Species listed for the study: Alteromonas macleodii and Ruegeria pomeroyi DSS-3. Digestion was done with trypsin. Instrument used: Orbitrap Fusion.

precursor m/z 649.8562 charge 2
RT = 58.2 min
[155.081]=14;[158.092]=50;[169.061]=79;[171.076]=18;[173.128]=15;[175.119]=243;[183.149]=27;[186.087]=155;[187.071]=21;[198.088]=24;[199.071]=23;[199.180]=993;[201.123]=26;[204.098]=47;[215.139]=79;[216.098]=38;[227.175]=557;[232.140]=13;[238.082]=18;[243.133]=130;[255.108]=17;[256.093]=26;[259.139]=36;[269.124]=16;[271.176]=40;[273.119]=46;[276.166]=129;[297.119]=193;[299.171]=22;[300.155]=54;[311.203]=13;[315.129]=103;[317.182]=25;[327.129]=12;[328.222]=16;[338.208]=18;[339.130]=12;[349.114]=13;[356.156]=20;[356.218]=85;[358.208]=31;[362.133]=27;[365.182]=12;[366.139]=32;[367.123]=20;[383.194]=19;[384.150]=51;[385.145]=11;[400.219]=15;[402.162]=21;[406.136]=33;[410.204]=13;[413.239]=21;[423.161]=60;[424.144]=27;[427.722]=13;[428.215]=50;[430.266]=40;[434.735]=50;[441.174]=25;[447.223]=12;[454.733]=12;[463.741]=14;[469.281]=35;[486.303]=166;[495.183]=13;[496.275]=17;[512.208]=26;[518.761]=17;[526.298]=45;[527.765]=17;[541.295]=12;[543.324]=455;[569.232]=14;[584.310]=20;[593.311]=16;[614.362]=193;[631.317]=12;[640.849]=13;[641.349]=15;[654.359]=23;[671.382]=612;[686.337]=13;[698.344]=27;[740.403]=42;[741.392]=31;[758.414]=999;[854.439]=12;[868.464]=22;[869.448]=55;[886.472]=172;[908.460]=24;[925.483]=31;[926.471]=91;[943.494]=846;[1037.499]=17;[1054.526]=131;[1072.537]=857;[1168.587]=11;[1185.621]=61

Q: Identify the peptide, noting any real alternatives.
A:
1. LLEGQSGAGPITR (confidence 99%)

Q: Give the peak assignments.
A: 175.12 -> y1, 276.17 -> y2, 486.30 -> y4, 543.32 -> y5, 614.36 -> y6, 671.38 -> y7, 758.41 -> y8, 886.47 -> y9, 943.49 -> y10, 1072.54 -> y11, 1185.62 -> y12, 593.31 -> y12^2, 227.18 -> b2, 356.22 -> b3, 413.24 -> b4, 541.30 -> b5, 158.09 -> y1-NH3, 259.14 -> y2-NH3, 469.28 -> y4-NH3, 526.30 -> y5-NH3, 299.17 -> y6-NH3^2, 654.36 -> y7-NH3, 740.40 -> y8-H2O, 741.39 -> y8-NH3, 868.46 -> y9-H2O, 869.45 -> y9-NH3, 434.74 -> y9-H2O^2, 925.48 -> y10-H2O, 926.47 -> y10-NH3, 463.74 -> y10-NH3^2, 1054.53 -> y11-H2O, 527.77 -> y11-H2O^2, 1168.59 -> y12-NH3, 584.31 -> y12-H2O^2, 338.21 -> b3-H2O, 199.18 -> a2, 328.22 -> a3, 640.85 -> parent-H2O^2, 155.08 -> int(GP), 169.06 -> int(EG-H2O), 186.09 -> int(GQ), 187.07 -> int(EG), 198.09 -> int(QS-H2O), 215.14 -> int(IT), 216.10 -> int(QS), 243.13 -> int(LE), 255.11 -> int(GQS-H2O), 273.12 -> int(GQS), 297.12 -> int(EGQ-H2O), 300.16 -> int(LEG), 315.13 -> int(EGQ), 402.16 -> int(EGQS), 428.22 -> int(LEGQ), 641.35 -> parent-H2O^2+i

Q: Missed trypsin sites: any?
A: Zero.

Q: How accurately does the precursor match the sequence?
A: The m/z should be 649.8568 in theory, so the error is -0.9 ppm.